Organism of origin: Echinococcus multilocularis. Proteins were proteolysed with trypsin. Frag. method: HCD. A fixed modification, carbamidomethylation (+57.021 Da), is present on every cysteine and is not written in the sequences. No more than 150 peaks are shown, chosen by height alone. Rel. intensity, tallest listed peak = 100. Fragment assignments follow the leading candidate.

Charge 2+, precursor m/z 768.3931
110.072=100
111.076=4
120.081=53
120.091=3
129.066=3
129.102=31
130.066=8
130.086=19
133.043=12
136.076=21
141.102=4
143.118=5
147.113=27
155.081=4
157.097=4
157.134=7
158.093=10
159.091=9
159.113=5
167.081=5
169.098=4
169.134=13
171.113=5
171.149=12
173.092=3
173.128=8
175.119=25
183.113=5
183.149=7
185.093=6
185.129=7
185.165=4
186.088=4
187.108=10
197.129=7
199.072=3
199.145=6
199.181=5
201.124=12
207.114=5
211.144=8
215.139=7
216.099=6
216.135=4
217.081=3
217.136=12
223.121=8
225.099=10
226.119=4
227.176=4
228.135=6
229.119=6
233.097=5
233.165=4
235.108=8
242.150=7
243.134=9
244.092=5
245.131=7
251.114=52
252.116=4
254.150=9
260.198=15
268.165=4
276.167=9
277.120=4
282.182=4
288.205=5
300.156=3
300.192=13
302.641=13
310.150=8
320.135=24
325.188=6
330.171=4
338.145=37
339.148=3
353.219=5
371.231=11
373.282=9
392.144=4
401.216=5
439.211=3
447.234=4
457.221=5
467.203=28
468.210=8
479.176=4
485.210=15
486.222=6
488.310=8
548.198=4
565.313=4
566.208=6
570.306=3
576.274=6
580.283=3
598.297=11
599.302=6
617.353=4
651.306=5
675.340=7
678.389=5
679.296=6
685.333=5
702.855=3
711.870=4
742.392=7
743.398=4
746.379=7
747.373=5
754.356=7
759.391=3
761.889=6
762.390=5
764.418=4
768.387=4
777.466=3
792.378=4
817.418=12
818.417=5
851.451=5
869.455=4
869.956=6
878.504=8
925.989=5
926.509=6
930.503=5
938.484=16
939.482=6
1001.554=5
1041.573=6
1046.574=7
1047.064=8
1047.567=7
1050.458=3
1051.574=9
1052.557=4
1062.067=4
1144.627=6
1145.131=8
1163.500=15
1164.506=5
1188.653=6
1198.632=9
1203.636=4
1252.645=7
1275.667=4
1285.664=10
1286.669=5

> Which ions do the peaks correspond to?
147.11 y1; 260.20 y2; 373.28 y3; 488.31 y4; 617.35 y5; 764.42 y6; 851.45 y7; 938.48 y8; 1051.57 y9; 1198.63 y10; 1285.66 y11; 711.87 y12++; 251.11 b2; 338.15 b3; 485.21 b4; 598.30 b5; 685.33 b6; 1163.50 b10; 129.10 y1-H2O; 130.09 y1-NH3; 702.86 y12-H2O++; 320.14 b3-H2O; 467.20 b4-H2O; 580.28 b5-H2O; 754.36 b7-H2O; 223.12 a2; 310.15 a3; 457.22 a4; 570.31 a5; 759.39 precursor-H2O++; 768.39 precursor++; 173.13 int IS-CO; 183.11 int IS-H2O; 199.18 int LL-CO; 201.12 int IS; 207.11 int SF-CO; 225.10 int HS; 227.18 int LL; 229.12 int DL; 235.11 int SF; 277.12 int FE; 392.14 int FED; 479.18 int SFED; 110.07 imm(H); 120.08 imm(F); 111.08 imm(H) M+1; 252.12 b2 M+1; 339.15 b3 M+1; 468.21 b4-H2O M+1; 599.30 b5 M+1; 939.48 y8 M+1; 1164.51 b10 M+1; 1286.67 y11 M+1

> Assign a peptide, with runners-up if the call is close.
1. [Acetyl]-AHSFISSFEDLLK (prob. 99%)

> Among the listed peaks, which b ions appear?
b2, b3, b4, b5, b6 and b10.

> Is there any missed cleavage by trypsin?
None present.

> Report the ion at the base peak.
m/z 110.072: imm(H), the immonium ion of histidine.

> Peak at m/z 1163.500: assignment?
m/z 1163.500 is b10: the first 10 residues (AHSFISSFED), charge 1+.